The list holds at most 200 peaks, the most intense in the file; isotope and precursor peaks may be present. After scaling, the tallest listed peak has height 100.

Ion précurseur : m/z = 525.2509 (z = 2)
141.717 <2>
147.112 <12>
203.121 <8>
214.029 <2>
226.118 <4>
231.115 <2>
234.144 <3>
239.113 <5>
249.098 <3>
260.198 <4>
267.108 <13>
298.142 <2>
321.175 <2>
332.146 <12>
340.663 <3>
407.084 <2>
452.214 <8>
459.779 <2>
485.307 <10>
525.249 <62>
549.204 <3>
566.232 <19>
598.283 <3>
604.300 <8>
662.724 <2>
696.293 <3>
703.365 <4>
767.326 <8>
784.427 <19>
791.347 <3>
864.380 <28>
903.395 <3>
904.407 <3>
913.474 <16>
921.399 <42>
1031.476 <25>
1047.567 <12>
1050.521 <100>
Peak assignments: 147.112 -> y1 +K, 234.144 -> y2 +S, 321.175 -> y3 +S, 452.214 -> y4 +M, 696.293 -> y6 +ED, 767.326 -> y7 +A, 864.380 -> y8 +P, 921.399 -> y9 +G, 598.283 -> b6, 903.395 -> b9 +MSS, 525.249 -> precursor++, 226.118 -> internal-GPA, 298.142 -> internal-PAE, 904.407 -> b9 isotope
Peptide: KGPAEDMSSK
Assignment confidence: near certain, 99%
Also possible: none
Theoretical neutral mass: 1048.4859 Da | Precursor mass error: +1.3 ppm | Share of listed intensity explained: 40% | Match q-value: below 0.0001 | Source protein: Cytoskeleton-associated protein 5 (CKAP5, Q14008) | Position in protein: 1454-1463 | Precursor neutral mass: 1048.487 Da | Residues whose order the peaks leave open: E5-D6

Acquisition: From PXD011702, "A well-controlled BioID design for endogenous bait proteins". The sample was sourced from Homo sapiens. Conditions of this sample: strain: HCT116; material: cells; treatment: doxorubicin and biotin; dose: doxorubicin 1 µM; biotin 50 µM; time: 24 h; medium: McCoy's 5A with dialyzed FBS; extract: streptavidin enrichment of biotinylated proteins. Protease for the digest: trypsin. These spectra were measured on Q Exactive. The peak lists were processed by MaxQuant, which moves fragments of known charge to their 1+ m/z.